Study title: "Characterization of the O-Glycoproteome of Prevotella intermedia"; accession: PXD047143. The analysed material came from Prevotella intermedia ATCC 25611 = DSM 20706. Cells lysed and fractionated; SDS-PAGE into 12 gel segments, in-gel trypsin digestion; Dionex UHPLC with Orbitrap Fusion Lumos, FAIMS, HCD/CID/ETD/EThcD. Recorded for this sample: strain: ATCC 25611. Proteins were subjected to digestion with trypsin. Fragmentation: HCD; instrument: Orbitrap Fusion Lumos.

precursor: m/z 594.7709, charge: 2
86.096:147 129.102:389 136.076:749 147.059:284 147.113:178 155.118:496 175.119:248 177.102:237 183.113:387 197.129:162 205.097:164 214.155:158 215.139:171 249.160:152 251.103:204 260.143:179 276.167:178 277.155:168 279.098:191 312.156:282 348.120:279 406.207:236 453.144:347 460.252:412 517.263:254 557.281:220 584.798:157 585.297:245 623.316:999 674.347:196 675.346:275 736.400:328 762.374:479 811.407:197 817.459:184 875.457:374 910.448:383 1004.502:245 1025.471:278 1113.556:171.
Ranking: {"YDC(+71.04)IYGGAQK": "90%"}
Formula: C52H77N13O17S | Monoisotopic mass: 1187.5281 Da | Mass error: -0.7 ppm | Backbone bonds with an ion: 6 of 9 | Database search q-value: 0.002 | From protein: Phosphoserine aminotransferase (serC, A0A2D3L5L3) | Location: 181-190 | Protein's organism: Prevotella intermedia | Neutral mass: 1187.527 Da | Residues whose order the peaks leave open: G6-Q9
Peak assignments: y(1) +K (147.113) | y(5) (460.252) | y(6) +Y (623.316) | y(7) +I (736.400) | y(8) +C(+71.04) (910.448) | y(9) +D (1025.471) | b(2) +YD (279.098) | b(3) +C(+71.04) (453.144) | y(1)-H2O (129.102) | a(2) (251.103) | Imm-L/I (86.096) | Imm-Y (136.076)